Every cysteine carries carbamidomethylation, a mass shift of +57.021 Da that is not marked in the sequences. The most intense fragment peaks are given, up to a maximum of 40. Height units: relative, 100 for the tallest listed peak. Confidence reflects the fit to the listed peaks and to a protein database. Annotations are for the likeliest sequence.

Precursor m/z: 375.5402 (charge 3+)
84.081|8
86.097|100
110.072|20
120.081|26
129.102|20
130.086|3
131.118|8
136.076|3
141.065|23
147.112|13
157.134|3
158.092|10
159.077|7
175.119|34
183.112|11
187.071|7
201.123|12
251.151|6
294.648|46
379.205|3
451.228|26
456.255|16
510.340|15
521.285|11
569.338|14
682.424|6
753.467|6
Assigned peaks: 147.11 [y1], 456.26 [y4], 569.34 [y5], 682.42 [y6], 753.47 [y7], 187.07 [b2], 129.10 [y1-H2O], 130.09 [y1-NH3], 159.08 [a2], 84.08 [immonium K-NH3], 86.10 [immonium L/I], 110.07 [immonium H]
Interpretation: ADNAAIIAHTK - high
Modifications: none | Chemical formula: C48H81N15O16 | Share of listed intensity explained: 48% | Cleavages seen: 6 of 10 | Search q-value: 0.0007 | Protein: Azurin (PP_4870, Q88DF5) | Species: Pseudomonas putida | Order not shown by the fragments: A1-D2, N3-A4, A8-T10

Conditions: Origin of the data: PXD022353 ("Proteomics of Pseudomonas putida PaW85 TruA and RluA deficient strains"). The sample derives from Pseudomonas putida KT2440. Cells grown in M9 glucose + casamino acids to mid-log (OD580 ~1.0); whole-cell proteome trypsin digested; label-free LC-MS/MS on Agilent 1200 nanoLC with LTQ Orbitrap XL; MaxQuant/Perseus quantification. Sample conditions: strain: PaW85 (KT2440 isogenic); material: whole cells; genotype: rluA deletion; medium: M9 glucose + casamino acids; time: mid-log phase. The digestion used trypsin. Measured on LTQ Orbitrap XL.